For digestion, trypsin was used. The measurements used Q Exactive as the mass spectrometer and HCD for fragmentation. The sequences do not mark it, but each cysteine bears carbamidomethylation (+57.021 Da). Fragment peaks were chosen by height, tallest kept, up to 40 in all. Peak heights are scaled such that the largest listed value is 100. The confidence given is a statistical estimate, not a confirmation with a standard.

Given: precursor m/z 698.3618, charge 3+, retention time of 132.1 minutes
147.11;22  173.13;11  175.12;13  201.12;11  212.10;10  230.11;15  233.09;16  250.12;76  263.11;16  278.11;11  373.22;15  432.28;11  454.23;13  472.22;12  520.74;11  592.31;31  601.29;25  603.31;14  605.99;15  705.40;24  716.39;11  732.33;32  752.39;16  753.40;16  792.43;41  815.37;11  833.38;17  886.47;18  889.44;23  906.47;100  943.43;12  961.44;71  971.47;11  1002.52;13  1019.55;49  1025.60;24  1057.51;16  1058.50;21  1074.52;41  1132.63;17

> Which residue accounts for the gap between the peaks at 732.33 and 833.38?
Gap of 101.05 observed, consistent with residue mass 101.05 for threonine (T).

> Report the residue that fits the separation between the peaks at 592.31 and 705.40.
Here the gap is 113.09, a match for leucine or isoleucine (L/I) with its residue mass of 113.08.

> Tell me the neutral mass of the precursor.
The calculation (m/z − 1.00728) × 3 returns 2092.064 Da.

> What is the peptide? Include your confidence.
KAGGTGEMTQLLNSLCTAIK, 99%

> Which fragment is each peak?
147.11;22 [y1]  173.13;11 [internal SL-CO]  175.12;13 [unknown]  201.12;11 [internal SL]  212.10;10 [internal TQ-H2O]  230.11;15 [internal TQ]  233.09;16 [internal MT]  250.12;76 [unknown]  263.11;16 [unknown]  278.11;11 [unknown]  373.22;15 [unknown]  432.28;11 [y4]  454.23;13 [unknown]  472.22;12 [b10-H2O++]  520.74;11 [unknown]  592.31;31 [y5]  601.29;25 [b7]  603.31;14 [unknown]  605.99;15 [unknown]  705.40;24 [y6]  716.39;11 [unknown]  732.33;32 [b8]  752.39;16 [unknown]  753.40;16 [unknown]  792.43;41 [y7]  815.37;11 [b9-H2O]  833.38;17 [b9]  886.47;18 [unknown]  889.44;23 [y8-NH3]  906.47;100 [y8]  943.43;12 [b10-H2O]  961.44;71 [b10]  971.47;11 [unknown]  1002.52;13 [y9-NH3]  1019.55;49 [y9]  1025.60;24 [unknown]  1057.51;16 [b11-NH3]  1058.50;21 [unknown]  1074.52;41 [b11]  1132.63;17 [y10]

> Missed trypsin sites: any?
Cleavage did not occur after K1; the total is 1.